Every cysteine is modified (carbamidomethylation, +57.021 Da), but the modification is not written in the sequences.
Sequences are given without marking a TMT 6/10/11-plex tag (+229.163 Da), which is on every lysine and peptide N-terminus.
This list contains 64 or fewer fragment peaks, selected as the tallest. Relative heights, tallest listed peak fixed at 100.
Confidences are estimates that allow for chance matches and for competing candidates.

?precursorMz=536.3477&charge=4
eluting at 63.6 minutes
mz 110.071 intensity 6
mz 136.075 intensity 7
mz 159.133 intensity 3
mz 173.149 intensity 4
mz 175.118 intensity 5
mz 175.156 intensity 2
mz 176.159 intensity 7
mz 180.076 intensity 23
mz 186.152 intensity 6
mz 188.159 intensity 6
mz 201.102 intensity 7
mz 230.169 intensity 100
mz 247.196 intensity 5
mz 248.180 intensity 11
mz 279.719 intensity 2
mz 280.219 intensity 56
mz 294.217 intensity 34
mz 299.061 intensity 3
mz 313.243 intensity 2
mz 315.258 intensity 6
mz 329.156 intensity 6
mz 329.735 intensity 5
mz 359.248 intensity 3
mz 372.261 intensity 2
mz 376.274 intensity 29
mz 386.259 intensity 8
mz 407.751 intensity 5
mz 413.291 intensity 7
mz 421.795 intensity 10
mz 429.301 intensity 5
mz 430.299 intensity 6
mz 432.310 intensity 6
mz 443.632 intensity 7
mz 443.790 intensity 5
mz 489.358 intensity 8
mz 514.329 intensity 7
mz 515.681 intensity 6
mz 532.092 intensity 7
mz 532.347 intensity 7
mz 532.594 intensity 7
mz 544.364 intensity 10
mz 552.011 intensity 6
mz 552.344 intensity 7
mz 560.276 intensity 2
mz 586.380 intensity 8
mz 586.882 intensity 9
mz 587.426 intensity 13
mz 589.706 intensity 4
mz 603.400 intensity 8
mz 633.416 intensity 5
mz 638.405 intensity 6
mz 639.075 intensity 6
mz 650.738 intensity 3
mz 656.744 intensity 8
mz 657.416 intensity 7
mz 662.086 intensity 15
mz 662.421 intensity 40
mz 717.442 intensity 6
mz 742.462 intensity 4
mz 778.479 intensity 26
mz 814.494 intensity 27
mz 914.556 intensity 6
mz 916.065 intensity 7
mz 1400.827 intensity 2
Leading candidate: KPSVTKPNNIK 0.99
Formula: C86[13C]16H176N20[15N]4O24; Precursor error: -4.2 ppm; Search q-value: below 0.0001; Protein match: DNA polymerase alpha catalytic subunit (Pola1, P33609); Residues: 131-141; Measured neutral mass: 2141.362 Da; Stretches of unproven order: P2-S3, V4-T5
Peak annotations: {"376.274": "y(1) +K", "489.358": "y(2) +I", "603.400": "y(3) +N", "717.442": "y(4) +N", "814.494": "y(5) +P", "407.751": "y(5)++", "586.380": "y(6)++ +K", "778.479": "y(10)++", "587.426": "b(1) +K", "294.217": "b(1)++", "386.259": "b(3)++ +PS", "443.632": "b(6)+++ +VTK", "552.011": "b(9)+++ +PNN", "589.706": "b(10)+++ +I", "359.248": "y(1)-NH3", "532.092": "prec-NH3++++", "742.462": "internal PSVTK", "230.169": "tag ion", "532.347": "prec-NH3++++ M+1", "532.594": "prec-NH3++++ M+2", "552.344": "b(9)+++ M+1", "586.882": "y(6)++ M+1"}

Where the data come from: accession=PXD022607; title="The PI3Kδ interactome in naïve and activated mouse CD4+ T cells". Sampled organism(s): Mus musculus. Sample conditions: material: CD4+ T cell blasts; extract: streptavidin affinity purification; mixed: p110δ-AviTag vs control pull-down, unstimulated vs TCR-stimulated. Protein cleavage by trypsin. MS/MS on Q Exactive Plus, fragmentation by HCD.